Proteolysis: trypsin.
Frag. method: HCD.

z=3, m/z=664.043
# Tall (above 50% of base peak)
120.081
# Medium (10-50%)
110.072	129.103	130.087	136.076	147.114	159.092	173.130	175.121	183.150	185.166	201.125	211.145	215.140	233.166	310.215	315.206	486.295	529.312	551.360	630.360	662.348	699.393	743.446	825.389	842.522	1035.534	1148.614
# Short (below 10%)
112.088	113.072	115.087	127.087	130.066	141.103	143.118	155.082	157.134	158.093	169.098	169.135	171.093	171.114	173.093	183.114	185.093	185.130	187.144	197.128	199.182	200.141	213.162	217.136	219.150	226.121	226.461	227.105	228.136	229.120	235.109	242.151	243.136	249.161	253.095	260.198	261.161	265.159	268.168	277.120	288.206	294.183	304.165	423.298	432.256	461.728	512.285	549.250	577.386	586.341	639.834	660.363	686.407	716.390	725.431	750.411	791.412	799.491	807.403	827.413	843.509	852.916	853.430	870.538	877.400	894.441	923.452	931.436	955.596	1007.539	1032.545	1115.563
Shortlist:
* IYTHFYPLLVLTPSGLR (secure)
PTMs: none | Monoisotopic mass: 1989.1088 Da | Bond coverage: 10 of 16 | Measured neutral mass: 1989.107 Da
Matched peaks: y(1)+ (175.121), y(2)+ (288.206), y(4)+ (432.256), y(5)+ (529.312), y(5)++ (265.159), y(6)+ (630.360), y(7)+ (743.446), y(8)+ (842.522), y(9)+ (955.596), b(6)+ (825.389), b(7)++ (461.728), b(8)+ (1035.534), b(9)+ (1148.614), y(1)-NH3+ (158.093), y(5)-NH3+ (512.285), y(7)-H2O+ (725.431), a(2)+ (249.161), a(8)+ (1007.539), int(PLLV) (423.298), int(YTHF) (549.250), H immonium (110.072), R-NH3 immonium (112.088), F immonium (120.081), Y immonium (136.076)